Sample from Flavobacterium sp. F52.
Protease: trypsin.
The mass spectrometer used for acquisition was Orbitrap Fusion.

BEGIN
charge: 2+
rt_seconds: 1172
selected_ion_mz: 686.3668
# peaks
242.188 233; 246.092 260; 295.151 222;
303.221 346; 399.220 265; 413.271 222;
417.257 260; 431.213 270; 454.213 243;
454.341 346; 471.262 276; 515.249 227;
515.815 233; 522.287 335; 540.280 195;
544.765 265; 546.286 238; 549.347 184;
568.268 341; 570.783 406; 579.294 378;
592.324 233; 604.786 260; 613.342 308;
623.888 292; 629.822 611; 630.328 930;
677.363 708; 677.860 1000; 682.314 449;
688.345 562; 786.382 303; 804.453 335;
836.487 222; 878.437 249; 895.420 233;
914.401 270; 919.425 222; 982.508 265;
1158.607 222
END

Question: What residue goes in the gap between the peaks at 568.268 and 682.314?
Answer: The distance between the peaks is 114.046, which fits the residue mass of asparagine (N), 114.043.

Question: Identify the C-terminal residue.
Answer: K, lysine.

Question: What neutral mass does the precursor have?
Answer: 1370.719 Da, which is the difference m/z − 1.00728 multiplied by 2.

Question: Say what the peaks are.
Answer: 804.453 = y7, 471.262 = y8++, 579.294 = y10++, 629.822 = y11++, 431.213 = b4, 568.268 = b5, 682.314 = b6, 878.437 = b8, 570.783 = y10-NH3++, 677.363 = precursor-H2O++, 677.860 = precursor-NH3++, 630.328 = y11++ M+1

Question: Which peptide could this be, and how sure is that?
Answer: ITDTHNPVYAIK, probability 0.99